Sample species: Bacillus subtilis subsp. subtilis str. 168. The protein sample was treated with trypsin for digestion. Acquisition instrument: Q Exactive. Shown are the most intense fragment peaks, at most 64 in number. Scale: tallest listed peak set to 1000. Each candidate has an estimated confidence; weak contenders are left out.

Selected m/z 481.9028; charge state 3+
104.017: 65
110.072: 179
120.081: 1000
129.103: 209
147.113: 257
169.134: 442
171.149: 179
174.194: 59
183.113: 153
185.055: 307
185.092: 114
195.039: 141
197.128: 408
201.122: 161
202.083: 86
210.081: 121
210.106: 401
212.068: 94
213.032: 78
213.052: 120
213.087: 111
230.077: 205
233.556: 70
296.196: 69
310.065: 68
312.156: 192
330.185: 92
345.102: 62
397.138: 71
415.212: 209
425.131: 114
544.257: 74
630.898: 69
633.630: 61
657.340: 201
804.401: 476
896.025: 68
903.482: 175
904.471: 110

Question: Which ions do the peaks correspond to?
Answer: {"immonium F": 120.081, "y(6)": 804.401, "PV-CO internal": 169.134, "PV internal": 197.128, "y(1)": 147.113, "y(3)": 415.212, "y(1)-H2O": 129.103, "b(2)": 230.077, "y(5)": 657.340, "DPV internal": 312.156, "immonium H": 110.072, "y(7)": 903.482, "b(2)-NH3": 213.052, "b(4)-NH3": 425.131, "DP-CO internal": 185.092, "DP internal": 213.087, "b(2)-H2O": 212.068, "a(2)": 202.083, "y(4)": 544.257, "PVV internal": 296.196, "b(3)": 345.102}

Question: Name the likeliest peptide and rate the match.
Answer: DNDPVVFLEHMK (near certain)

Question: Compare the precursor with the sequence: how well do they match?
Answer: The theoretical m/z is 481.9027, which gives an error of +0.1 ppm.

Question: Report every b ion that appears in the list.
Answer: b2 and b3.